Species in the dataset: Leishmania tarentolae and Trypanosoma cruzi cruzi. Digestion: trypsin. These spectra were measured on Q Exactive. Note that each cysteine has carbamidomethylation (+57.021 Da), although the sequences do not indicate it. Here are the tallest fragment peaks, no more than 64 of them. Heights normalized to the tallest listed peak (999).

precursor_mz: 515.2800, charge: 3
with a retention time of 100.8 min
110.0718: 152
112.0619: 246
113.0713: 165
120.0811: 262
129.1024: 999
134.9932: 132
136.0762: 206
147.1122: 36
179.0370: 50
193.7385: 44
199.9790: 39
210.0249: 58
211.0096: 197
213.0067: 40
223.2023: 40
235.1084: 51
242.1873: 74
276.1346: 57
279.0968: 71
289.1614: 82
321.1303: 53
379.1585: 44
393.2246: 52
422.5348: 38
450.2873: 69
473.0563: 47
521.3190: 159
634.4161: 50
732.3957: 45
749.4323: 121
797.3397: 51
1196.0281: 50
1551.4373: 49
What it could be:
1) LKYDFQDLAFRK (near certain, 99%)
Elemental formula: C73H110N18O19
Calculated mass: 1542.8195 Da
Mass error: -0.8 ppm
Bonds covered: 6 of 11
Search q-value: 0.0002
Protein: Uncharacterized protein (LtaPh_3307201, A0A640KRR6)
Location: 123-134
Measured neutral mass: 1542.818 Da
Order taken from the database: L1-K2, Y3-Q6, F10-R11
Assigned peaks:
110.0718: 152 = none
112.0619: 246 = none
113.0713: 165 = none
120.0811: 262 = imm F
129.1024: 999 = y1-H2O
134.9932: 132 = none
136.0762: 206 = imm Y
147.1122: 36 = y1
179.0370: 50 = none
193.7385: 44 = none
199.9790: 39 = none
210.0249: 58 = none
211.0096: 197 = none
213.0067: 40 = none
223.2023: 40 = none
235.1084: 51 = none
242.1873: 74 = b2
276.1346: 57 = none
279.0968: 71 = none
289.1614: 82 = none
321.1303: 53 = none
379.1585: 44 = none
393.2246: 52 = none
422.5348: 38 = none
450.2873: 69 = y3
473.0563: 47 = none
521.3190: 159 = y4
634.4161: 50 = y5
732.3957: 45 = y6-NH3
749.4323: 121 = y6
797.3397: 51 = none
1196.0281: 50 = none
1551.4373: 49 = none